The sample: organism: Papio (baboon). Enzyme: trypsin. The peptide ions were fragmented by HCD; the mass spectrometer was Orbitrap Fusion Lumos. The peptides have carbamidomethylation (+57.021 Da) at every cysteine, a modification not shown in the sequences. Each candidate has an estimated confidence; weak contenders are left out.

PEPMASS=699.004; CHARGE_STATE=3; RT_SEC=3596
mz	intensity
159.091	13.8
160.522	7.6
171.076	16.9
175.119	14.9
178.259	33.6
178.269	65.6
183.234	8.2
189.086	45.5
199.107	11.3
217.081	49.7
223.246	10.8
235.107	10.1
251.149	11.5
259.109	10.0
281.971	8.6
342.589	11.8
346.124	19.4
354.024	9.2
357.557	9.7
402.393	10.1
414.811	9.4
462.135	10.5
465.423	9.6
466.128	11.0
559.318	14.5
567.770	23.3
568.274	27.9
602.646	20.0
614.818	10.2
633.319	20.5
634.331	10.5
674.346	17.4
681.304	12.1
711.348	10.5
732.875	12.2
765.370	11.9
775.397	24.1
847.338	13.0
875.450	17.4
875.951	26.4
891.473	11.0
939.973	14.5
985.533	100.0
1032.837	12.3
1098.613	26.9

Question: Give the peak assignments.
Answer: [(175.119, "y1 +R"), (559.318, "y5"), (674.346, "y6 +D"), (775.397, "y7 +T"), (985.533, "y9 +PL"), (1098.613, "y10 +L"), (732.875, "y13(2+) +DNH"), (875.450, "y15(2+) +WV"), (939.973, "y16(2+) +E"), (217.081, "b2 +SE"), (346.124, "b3 +E"), (189.086, "a2"), (251.149, "internal-HL"), (159.091, "imm. W"), (875.951, "y15(2+) isotope")]

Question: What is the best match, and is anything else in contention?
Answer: SEEWVDNHLPLTDAELAR
Confidence: very strong

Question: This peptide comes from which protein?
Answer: Perilipin (PLIN3, A0A0A0MVL4, Papio anubis), residues 196 to 213.

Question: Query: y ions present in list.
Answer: y1, y5, y6, y7, y9, y10, y13, y15 and y16.